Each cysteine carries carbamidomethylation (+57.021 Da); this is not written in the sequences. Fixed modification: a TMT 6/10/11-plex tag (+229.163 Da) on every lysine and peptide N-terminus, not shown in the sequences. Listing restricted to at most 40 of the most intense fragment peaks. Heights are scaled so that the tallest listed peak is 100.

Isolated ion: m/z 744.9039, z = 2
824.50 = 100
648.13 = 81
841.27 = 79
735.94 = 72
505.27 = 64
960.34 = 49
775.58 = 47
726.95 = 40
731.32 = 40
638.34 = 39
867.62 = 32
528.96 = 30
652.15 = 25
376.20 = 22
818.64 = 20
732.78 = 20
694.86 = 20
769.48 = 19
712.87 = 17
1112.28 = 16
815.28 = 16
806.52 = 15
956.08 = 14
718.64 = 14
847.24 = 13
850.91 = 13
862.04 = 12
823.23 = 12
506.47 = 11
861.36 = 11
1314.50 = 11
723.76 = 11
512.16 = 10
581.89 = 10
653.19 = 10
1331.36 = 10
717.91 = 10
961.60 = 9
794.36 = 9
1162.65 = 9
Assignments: 528.96 y4; 841.27 y7 +QAL; 1112.28 y10 +GVD; 648.13 b4; 847.24 b6 +QA; 960.34 b7 +L; 1314.50 b10 +PQE; 823.23 y7-H2O; 505.27 a3; 735.94 precursor-H2O²⁺
Putative peptide: FGVDQALPQER
Confidence in the match: 99%
Other possibilities: -
Mods: only the fixed ones
Molecular formula: C63[13C]4H106N17[15N]O20
Monoisotopic mass: 1487.7935 Da
Matched intensity: 40%
Order taken from the database: G2-D4, Q5-A6, P8-E10

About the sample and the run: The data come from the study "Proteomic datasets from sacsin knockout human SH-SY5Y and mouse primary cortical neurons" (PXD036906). The sample comes from Mus musculus. Cleaved with trypsin. Precursor fragmentation: CID. Fragment masses are of low resolution, good to about 0.5 m/z.